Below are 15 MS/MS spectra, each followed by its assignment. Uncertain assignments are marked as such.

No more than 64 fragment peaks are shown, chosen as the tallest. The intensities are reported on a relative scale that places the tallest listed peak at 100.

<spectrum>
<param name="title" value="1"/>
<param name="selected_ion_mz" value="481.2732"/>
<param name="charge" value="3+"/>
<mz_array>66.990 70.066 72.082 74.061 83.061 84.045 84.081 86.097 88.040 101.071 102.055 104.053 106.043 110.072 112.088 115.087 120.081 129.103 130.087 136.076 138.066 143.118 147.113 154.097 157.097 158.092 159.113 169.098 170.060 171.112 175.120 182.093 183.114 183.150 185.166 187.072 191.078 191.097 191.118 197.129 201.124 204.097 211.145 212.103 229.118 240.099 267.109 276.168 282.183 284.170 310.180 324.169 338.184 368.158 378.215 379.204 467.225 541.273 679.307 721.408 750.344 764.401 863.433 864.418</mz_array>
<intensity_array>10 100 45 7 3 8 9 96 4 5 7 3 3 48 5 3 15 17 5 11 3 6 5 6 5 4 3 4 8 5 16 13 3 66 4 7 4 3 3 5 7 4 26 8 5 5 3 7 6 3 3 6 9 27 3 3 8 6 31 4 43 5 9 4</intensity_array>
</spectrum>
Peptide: unknown
Measured neutral mass: 1440.798 Da

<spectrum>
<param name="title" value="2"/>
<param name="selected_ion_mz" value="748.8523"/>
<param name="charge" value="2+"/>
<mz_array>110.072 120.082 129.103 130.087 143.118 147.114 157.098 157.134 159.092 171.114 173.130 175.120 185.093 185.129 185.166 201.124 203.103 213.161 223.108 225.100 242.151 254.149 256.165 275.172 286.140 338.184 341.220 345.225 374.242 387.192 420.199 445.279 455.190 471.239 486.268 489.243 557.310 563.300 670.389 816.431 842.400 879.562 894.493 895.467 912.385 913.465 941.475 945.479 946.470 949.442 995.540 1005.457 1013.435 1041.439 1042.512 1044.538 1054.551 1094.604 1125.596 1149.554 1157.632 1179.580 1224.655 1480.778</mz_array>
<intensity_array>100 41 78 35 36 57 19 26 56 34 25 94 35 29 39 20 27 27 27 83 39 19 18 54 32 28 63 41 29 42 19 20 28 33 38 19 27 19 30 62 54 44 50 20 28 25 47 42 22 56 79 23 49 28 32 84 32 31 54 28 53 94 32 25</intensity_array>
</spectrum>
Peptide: MWHEQDIPDGLR, 90%
PTMs: none | Error: +1.5 ppm | Matched intensity: 22% | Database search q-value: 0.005 | Measured neutral mass: 1495.690 Da
Assigned peaks: 110.072 is imm(H), 175.120 is y1, 1179.580 is y10, 159.092 is imm(W), 345.225 is y3, 286.140 is internal-DGL, 1042.512 is y9, 670.389 is y6, 455.190 is b3, 557.310 is y5, 913.465 is y8, 895.467 is y8-18

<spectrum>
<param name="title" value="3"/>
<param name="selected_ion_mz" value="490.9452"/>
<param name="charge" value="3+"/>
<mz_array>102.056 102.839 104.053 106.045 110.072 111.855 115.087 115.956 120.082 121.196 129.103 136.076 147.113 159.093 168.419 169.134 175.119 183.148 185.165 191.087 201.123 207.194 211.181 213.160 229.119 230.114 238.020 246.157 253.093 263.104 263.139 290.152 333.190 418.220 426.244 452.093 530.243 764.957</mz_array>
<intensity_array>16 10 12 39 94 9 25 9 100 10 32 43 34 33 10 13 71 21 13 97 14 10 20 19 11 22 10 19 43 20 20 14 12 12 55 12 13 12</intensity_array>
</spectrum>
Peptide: none found
Measured neutral mass: 1469.814 Da

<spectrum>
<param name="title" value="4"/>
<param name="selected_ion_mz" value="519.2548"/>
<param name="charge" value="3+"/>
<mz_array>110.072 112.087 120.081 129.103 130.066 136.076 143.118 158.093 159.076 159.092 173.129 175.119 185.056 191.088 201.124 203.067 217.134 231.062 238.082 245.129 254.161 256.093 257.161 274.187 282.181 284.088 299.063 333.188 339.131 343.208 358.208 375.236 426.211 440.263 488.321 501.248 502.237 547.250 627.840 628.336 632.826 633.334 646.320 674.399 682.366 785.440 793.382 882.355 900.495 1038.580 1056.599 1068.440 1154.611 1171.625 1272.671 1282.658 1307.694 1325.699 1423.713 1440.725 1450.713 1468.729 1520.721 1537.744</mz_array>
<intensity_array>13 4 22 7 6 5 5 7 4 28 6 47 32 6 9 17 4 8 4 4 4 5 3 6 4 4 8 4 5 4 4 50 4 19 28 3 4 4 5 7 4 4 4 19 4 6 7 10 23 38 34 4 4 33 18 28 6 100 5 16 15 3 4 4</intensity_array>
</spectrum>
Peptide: unknown
Measured neutral mass: 1554.743 Da

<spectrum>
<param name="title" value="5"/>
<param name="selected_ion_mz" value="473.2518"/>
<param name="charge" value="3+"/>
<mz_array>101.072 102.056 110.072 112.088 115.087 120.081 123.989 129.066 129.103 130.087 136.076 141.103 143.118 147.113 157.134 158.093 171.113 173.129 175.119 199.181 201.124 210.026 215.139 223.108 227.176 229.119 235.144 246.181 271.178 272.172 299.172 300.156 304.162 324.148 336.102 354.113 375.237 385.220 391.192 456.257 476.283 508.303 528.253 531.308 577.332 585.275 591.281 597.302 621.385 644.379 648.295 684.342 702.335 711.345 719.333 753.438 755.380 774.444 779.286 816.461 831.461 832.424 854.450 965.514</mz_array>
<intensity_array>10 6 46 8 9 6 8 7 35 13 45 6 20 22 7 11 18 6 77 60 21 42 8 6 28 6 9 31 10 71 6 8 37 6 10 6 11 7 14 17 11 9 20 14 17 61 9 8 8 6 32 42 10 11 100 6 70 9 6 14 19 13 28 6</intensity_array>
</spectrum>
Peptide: none found
Measured neutral mass: 1416.734 Da

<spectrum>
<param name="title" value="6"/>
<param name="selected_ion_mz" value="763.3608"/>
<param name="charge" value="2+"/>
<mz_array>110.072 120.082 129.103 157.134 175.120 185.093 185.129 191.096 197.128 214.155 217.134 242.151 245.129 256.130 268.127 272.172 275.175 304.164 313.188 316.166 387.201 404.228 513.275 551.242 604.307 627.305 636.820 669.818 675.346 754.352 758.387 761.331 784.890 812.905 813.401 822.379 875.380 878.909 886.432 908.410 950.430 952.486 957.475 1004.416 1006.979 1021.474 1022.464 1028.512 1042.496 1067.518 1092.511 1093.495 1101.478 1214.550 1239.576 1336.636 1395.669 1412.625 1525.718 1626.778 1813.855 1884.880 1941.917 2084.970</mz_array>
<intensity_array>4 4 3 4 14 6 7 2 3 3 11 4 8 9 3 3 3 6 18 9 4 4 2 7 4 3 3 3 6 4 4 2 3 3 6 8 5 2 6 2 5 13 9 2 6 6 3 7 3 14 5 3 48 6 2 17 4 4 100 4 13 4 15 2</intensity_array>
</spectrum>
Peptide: ITEDDLESYRER, 80%; else something unlisted, 20%
Measured neutral mass: 1524.707 Da
Assigned peaks: 1525.718 is parent, 1067.518 is y8, 175.120 is y1, 952.486 is y7, 822.379 is y6-17, 304.164 is y2, 754.352 is parent-18^2, 1412.625 is y11, 197.128 is b2-18

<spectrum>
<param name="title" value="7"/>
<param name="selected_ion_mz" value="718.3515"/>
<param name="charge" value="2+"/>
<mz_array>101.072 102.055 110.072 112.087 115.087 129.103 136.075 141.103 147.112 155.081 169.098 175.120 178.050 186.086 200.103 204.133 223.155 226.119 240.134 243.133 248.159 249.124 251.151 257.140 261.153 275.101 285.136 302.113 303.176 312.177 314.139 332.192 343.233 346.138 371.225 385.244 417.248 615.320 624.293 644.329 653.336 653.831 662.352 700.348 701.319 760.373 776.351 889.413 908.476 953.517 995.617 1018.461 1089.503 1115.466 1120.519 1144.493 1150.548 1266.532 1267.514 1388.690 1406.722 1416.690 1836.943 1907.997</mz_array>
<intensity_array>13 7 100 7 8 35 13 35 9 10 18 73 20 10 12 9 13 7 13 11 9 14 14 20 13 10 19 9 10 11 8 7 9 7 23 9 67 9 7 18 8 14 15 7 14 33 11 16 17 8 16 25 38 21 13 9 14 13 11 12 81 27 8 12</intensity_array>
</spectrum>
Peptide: not identified
Measured neutral mass: 1434.688 Da

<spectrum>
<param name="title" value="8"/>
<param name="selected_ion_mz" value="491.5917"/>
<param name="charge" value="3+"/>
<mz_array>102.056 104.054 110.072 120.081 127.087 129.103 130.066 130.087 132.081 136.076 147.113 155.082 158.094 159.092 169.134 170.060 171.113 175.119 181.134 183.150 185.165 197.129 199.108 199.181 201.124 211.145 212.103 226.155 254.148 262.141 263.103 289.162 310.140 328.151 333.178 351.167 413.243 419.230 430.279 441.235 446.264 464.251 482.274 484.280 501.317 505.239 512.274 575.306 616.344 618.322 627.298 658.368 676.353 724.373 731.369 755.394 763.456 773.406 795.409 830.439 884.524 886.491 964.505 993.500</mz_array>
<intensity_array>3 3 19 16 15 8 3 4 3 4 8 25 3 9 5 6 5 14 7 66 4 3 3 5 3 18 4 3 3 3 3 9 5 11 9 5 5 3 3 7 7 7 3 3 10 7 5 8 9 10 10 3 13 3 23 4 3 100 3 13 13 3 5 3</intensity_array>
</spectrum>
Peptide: VLDAEDLVITDNR, 65%; else something unlisted, 35%
Measured neutral mass: 1471.753 Da
Assigned peaks: 175.119 is y1, 618.322 is y5, 289.162 is y2, 505.239 is y4, 464.251 is y8-18^2, 185.165 is a2, 102.056 is imm(E), 158.094 is y1-17

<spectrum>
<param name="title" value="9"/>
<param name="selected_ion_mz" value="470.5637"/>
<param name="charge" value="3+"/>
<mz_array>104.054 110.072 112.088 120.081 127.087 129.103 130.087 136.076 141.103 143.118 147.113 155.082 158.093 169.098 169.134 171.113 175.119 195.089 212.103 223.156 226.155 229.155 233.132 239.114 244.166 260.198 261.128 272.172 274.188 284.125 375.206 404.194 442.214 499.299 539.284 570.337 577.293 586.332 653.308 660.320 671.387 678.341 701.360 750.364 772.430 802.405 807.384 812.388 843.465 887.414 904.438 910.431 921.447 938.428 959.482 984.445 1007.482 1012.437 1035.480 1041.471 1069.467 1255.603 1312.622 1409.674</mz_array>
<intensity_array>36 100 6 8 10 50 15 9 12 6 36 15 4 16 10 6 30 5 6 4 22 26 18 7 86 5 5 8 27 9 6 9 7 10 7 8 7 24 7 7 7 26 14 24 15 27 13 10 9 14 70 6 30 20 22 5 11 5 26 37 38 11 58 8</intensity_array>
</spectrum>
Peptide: none found
Measured neutral mass: 1408.669 Da

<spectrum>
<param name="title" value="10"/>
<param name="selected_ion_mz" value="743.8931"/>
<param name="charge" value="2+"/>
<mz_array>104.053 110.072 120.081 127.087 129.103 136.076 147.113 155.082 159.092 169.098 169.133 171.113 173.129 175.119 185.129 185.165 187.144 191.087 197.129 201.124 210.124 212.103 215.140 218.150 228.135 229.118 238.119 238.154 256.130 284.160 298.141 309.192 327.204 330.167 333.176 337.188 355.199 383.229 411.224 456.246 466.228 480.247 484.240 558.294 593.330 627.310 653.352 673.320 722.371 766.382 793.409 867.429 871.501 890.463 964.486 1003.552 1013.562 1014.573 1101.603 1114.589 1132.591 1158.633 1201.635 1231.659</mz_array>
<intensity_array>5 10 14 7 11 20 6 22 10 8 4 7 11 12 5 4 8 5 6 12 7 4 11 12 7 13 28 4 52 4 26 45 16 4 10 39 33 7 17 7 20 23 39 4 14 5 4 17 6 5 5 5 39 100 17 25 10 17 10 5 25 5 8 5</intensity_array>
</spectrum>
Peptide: none found
Measured neutral mass: 1485.772 Da

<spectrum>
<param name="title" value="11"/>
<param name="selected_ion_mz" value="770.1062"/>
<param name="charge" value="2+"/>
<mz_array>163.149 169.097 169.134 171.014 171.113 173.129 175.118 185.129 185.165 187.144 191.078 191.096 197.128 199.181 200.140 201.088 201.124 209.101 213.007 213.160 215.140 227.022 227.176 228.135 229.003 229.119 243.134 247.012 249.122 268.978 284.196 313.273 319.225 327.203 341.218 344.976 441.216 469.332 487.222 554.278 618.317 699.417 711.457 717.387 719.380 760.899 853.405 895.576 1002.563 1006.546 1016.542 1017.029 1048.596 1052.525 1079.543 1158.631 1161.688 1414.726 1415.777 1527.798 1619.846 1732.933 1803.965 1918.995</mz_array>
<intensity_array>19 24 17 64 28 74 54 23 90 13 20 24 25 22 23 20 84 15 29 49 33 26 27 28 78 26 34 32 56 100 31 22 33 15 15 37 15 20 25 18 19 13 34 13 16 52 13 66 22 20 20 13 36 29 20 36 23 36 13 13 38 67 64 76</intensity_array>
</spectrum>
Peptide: none found
Measured neutral mass: 1538.198 Da

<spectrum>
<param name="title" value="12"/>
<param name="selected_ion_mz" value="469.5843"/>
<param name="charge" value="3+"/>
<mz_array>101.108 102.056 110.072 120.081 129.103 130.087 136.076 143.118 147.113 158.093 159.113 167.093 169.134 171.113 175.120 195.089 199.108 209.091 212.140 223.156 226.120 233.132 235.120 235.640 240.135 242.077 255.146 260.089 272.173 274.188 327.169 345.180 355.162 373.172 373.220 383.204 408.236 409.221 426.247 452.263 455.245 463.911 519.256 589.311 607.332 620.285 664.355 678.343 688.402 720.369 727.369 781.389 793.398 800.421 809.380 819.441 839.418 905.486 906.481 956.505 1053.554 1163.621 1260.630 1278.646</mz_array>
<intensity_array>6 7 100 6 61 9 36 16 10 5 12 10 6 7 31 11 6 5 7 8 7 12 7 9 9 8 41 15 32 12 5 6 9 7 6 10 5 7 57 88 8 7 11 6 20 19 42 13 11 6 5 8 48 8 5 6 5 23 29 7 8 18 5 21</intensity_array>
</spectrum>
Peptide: KGDAILASYGAANR, 45%; else something unlisted, 55%
Measured neutral mass: 1405.731 Da
Assigned peaks: 136.076 is imm(Y), 175.120 is y1, 1278.646 is y13, 355.162 is b4-17, 463.911 is parent-17^3, 101.108 is a1, 158.093 is y1-17, 1260.630 is y13-18, 809.380 is y8

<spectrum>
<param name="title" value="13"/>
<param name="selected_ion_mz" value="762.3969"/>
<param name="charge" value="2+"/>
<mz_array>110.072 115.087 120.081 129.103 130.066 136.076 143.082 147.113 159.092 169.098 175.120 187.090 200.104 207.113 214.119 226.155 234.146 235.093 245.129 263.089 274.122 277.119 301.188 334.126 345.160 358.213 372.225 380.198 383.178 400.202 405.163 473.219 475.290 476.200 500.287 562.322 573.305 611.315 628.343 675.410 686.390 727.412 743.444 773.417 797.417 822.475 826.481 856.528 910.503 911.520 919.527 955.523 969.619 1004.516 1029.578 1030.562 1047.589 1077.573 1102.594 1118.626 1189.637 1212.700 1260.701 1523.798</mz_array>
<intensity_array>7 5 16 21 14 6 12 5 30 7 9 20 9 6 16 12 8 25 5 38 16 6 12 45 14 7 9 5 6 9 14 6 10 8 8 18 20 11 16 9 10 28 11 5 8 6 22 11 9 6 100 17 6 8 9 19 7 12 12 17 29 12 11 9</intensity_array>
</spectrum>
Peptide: unknown
Measured neutral mass: 1522.779 Da

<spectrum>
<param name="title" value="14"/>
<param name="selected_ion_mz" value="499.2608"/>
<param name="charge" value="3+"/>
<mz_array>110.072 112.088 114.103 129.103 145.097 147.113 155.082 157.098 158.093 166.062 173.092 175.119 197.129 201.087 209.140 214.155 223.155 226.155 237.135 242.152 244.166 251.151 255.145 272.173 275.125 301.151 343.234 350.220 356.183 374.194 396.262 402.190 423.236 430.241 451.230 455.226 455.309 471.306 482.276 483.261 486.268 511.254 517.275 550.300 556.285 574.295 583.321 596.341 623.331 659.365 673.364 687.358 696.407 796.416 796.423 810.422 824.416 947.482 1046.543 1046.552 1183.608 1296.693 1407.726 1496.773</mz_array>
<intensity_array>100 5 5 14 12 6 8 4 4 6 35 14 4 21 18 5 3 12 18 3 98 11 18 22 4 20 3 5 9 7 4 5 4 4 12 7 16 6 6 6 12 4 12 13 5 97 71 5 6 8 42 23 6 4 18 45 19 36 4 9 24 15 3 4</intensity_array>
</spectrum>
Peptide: no reliable match
Measured neutral mass: 1494.761 Da

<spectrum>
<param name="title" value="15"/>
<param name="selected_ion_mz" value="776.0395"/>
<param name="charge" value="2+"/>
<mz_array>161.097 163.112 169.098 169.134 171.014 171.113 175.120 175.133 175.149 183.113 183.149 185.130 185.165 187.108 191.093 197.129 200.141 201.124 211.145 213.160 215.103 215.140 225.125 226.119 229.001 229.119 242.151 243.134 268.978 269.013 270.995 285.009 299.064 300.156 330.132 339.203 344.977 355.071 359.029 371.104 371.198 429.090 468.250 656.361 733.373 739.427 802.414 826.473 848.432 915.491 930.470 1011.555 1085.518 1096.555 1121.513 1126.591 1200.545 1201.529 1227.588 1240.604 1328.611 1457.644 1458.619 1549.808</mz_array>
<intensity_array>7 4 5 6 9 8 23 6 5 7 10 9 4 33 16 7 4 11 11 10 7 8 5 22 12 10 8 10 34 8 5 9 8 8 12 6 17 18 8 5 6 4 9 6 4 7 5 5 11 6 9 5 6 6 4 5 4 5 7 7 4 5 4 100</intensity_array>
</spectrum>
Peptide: no confident match
Measured neutral mass: 1550.064 Da

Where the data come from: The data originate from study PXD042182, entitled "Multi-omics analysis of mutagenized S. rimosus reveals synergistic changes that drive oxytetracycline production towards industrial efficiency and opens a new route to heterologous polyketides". Organism of origin: Streptomyces rimosus subsp. rimosus. Peptides were generated by digestion with trypsin. Recorded on Q Exactive HF. The peak lists were processed by MaxQuant, which moves fragments of known charge to their 1+ m/z.